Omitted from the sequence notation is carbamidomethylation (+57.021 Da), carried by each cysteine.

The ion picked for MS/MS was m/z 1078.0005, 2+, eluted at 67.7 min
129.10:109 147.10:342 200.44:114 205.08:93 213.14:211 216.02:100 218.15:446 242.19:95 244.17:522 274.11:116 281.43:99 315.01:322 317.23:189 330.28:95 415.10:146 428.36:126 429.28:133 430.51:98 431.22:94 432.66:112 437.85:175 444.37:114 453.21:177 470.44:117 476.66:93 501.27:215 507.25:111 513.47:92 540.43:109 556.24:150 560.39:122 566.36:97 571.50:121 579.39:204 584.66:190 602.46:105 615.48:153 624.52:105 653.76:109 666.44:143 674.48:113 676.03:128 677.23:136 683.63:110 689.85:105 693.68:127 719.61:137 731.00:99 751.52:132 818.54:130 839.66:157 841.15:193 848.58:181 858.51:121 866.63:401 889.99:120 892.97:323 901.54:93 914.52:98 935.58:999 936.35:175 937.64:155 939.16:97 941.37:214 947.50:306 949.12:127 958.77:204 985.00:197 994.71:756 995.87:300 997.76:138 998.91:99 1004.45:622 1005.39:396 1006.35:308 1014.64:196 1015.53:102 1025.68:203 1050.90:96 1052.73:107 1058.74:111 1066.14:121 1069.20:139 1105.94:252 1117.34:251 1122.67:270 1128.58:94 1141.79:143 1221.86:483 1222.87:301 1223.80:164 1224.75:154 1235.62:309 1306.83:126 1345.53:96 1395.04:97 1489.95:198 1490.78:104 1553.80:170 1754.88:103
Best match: NEASSLCSALQGAGGQCFVAK [very high, 99%]
Mods: only the fixed ones; Precursor mass error: +1.4 ppm; Share of listed intensity explained: 26%; Backbone bonds with an ion: 13 of 20; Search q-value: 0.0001; Observed mass: 2153.986 Da
Fragment ions: 129.10: y(1)-H2O | 147.10: y(1) | 216.02: a(2) | 218.15: y(2) | 244.17: b(2) | 315.01: b(3) | 317.23: y(3) | 602.46: b(6) | 624.52: y(5) | 866.63: y(8) | 937.64: y(9) | 994.71: y(10) | 995.87: y(10) M+1 | 1069.20: precursor-H2O(2+) | 1122.67: y(11) | 1235.62: y(12) | 1306.83: y(13) | 1553.80: y(15)

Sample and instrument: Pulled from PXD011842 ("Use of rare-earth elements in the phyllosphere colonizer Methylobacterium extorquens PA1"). Sample: Methylorubrum extorquens PA1. Sample conditions: strain: PA1; material: bacterial cells. Cleaved with trypsin. Acquisition details: instrument Orbitrap Fusion, fragmentation HCD. Low-resolution MS/MS; allow 0.5 m/z on fragment masses.